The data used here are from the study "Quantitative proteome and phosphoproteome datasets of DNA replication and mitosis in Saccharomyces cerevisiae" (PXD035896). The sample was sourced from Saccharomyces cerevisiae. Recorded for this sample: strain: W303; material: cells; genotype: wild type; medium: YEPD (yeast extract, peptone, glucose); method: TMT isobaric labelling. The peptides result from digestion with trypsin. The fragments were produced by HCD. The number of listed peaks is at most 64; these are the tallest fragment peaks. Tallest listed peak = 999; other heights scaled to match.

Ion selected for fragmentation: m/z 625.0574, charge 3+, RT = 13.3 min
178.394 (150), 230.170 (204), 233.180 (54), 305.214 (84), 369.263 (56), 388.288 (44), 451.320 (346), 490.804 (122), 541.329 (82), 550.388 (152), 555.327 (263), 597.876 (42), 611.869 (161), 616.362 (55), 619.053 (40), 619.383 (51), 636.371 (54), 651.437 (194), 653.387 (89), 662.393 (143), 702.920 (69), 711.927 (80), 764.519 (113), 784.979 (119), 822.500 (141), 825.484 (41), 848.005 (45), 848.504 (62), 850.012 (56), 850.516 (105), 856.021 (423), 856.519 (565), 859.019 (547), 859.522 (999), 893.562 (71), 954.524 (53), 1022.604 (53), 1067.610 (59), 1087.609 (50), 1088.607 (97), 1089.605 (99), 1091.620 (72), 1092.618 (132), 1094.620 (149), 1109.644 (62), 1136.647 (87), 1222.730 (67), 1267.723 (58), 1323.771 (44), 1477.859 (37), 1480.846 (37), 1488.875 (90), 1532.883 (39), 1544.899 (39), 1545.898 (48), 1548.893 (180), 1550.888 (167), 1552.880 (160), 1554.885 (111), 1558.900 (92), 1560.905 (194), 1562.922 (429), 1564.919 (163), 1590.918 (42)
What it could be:
* (+304.21)-K(+304.21)NEELTVK(+304.21), probability 0.99
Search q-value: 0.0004
Taxon: Saccharomyces cerevisiae
Annotated peaks: 451.320: y(1) | 550.388: y(2) | 651.437: y(3) | 764.519: y(4) | 893.562: y(5) | 1022.604: y(6) | 1136.647: y(7) | 369.263: b(1)++ | 490.804: b(3)++ | 1109.644: b(4) | 555.327: b(4)++ | 1222.730: b(5) | 611.869: b(5)++ | 1323.771: b(6) | 662.393: b(6)++ | 711.927: b(7)++ | 1092.618: b(4)-NH3 | 653.387: b(6)-H2O++ | 702.920: b(7)-H2O++ | 619.053: precursor-H2O+++ | 619.383: precursor-NH3+++ | 305.214: tag ion